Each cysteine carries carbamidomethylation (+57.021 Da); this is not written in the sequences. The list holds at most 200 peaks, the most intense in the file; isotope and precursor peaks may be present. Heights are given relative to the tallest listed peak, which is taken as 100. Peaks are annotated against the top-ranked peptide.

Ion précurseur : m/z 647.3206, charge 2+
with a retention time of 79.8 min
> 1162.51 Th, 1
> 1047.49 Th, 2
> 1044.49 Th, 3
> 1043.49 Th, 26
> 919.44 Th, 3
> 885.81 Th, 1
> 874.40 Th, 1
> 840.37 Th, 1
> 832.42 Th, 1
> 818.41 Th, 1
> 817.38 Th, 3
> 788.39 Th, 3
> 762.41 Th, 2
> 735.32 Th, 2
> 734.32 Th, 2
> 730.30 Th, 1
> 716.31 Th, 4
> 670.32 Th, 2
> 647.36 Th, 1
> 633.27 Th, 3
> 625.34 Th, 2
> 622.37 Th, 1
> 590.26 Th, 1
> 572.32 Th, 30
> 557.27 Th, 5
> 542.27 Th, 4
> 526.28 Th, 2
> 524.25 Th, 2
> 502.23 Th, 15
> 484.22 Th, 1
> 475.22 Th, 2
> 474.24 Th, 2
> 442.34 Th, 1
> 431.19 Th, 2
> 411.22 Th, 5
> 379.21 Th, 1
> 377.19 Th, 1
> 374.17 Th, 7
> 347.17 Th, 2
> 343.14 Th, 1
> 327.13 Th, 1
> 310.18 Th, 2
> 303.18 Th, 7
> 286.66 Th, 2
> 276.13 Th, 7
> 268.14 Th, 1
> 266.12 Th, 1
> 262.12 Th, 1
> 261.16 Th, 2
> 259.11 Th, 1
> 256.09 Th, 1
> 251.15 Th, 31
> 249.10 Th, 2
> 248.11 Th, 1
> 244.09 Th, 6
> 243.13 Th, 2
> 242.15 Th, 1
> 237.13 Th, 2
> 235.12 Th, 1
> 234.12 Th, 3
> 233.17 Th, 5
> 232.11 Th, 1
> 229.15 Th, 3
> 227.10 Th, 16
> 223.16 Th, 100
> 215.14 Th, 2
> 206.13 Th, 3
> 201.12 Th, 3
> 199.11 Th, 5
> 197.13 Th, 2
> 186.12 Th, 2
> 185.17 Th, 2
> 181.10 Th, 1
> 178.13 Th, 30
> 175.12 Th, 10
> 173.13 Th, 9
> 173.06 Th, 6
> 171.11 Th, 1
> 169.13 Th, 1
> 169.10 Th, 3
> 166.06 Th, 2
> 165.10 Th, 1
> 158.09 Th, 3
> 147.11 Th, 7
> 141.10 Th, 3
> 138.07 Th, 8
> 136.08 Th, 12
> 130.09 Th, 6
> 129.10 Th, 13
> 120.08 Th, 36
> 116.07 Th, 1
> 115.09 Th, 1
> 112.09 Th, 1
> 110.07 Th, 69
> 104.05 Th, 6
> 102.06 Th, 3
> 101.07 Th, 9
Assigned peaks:
147.11,y1 +K
310.18,y2 +Y
411.22,y3 +T
542.27,y4 +M
670.32,y5 +Q
1043.49,y8 +PEF
251.15,b2 +HI
129.10,y1-H2O
130.09,y1-NH3
484.22,b8-NH3^2
223.16,a2
199.11,int(PE-CO)
227.10,int(PE)
276.13,int(FQ)
374.17,int(PEF)
502.23,int(PEFQ)
633.27,int(PEFQM)
734.32,int(PEFQMT)
101.07,Imm-Q
102.06,Imm-E
104.05,Imm-M
110.07,Imm-H
120.08,Imm-F
136.08,Imm-Y
735.32,int(PEFQMT) iso1
1044.49,y8 iso1
Leading candidate: HIPEFQMTYK 0.99
Calculated monoisotopic mass: 1292.6223 Da; Precursor error: +3.3 ppm; Matched intensity: 64%; Bonds covered: 6 of 9; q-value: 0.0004
Another precursor seems to contribute: FIQHVQDEDLTVDGAMTDPKGDR, 4+, precursor 647.56. Ions: y1 175.12, b2 261.16, b4 526.28, y5 572.32, b5 625.34, y7 788.39, y10 1047.49, y11 1162.51

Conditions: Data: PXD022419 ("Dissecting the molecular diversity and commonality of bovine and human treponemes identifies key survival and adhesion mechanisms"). Sample details: organism: Treponema sp. T19; material: cell pellet. The protein sample was treated with trypsin for digestion. Spectra from Q Exactive.